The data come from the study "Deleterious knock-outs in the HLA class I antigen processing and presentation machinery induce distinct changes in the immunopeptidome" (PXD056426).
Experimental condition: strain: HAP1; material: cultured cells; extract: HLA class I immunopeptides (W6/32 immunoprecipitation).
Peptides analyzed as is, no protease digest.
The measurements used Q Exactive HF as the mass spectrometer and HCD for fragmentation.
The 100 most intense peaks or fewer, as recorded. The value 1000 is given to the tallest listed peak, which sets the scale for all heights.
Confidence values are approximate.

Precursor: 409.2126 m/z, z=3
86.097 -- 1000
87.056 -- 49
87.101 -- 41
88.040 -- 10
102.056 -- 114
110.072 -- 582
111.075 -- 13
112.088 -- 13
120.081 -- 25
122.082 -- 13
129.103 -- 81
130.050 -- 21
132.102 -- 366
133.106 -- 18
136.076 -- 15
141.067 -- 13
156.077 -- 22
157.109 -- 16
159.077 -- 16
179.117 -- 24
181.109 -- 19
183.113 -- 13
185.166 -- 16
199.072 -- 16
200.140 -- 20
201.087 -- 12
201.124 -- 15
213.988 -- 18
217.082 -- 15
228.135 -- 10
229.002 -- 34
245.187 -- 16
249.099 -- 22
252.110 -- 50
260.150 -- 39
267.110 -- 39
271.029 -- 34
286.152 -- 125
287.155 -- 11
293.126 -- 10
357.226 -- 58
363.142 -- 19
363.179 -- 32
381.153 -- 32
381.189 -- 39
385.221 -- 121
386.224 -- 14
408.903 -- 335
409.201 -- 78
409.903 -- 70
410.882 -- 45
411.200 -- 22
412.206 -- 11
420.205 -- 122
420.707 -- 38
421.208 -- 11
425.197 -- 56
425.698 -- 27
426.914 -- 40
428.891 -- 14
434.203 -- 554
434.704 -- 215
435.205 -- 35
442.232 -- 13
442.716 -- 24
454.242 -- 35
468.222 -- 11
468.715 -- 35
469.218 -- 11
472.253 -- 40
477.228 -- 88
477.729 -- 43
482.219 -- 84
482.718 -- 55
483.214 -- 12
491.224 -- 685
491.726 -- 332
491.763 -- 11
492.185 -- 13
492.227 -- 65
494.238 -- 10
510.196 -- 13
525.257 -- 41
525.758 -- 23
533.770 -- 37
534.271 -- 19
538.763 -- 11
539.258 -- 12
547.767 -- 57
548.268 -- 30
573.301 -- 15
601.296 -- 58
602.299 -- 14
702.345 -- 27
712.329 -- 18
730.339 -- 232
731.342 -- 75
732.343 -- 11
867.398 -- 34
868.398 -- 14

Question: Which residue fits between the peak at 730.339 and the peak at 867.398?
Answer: Spacing 137.059 -> histidine (H), residue mass 137.059.

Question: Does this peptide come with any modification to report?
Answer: No, nothing to report.

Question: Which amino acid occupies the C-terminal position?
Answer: Leucine or isoleucine, L/I.

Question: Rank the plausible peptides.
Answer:
#1 REVSEEHNLL | very high

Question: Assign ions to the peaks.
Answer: 86.097 = Imm-L/I; 87.056 = Imm-N; 87.101 = Imm-L/I 13C; 102.056 = Imm-E; 110.072 = Imm-H; 111.075 = Imm-H 13C; 112.088 = Imm-R-NH3; 132.102 = y1; 133.106 = y1 13C; 199.072 = internal-SE-H2O; 200.140 = internal-NL-CO; 217.082 = internal-SE; 228.135 = internal-NL; 245.187 = y2; 249.099 = internal-EH-H2O; 252.110 = internal-HN; 267.110 = internal-EH; 286.152 = b2; 287.155 = b2 13C; 357.226 = a3; 363.142 = internal-EHN-H2O; 381.153 = internal-EHN; 385.221 = b3; 386.224 = b3 13C; 425.197 = b7-H2O²⁺; 425.698 = b7-H2O²⁺ 13C; 434.203 = b7²⁺; 434.704 = b7²⁺ 13C; 435.205 = b7²⁺ 13C2; 454.242 = b4-H2O; 472.253 = b4; 482.219 = b8-H2O²⁺; 482.718 = b8-H2O²⁺ 13C; 491.224 = b8²⁺; 491.726 = b8²⁺ 13C; 492.227 = b8²⁺ 13C2; 494.238 = internal-EHNL; 510.196 = internal-EEHN; 538.763 = b9-H2O²⁺; 539.258 = b9-NH3²⁺; 547.767 = b9²⁺; 548.268 = b9²⁺ 13C; 573.301 = a5; 601.296 = b5; 602.299 = b5 13C; 702.345 = a6; 712.329 = b6-H2O; 730.339 = b6; 731.342 = b6 13C; 732.343 = b6 13C2; 867.398 = b7; 868.398 = b7 13C

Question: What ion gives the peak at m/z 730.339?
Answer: m/z 730.339: b6, the first 6 residues (REVSEE), charge 1+.

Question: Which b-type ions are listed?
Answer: b2, b3, b4, b5, b6, b7, b8 and b9.

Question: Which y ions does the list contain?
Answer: y1 and y2.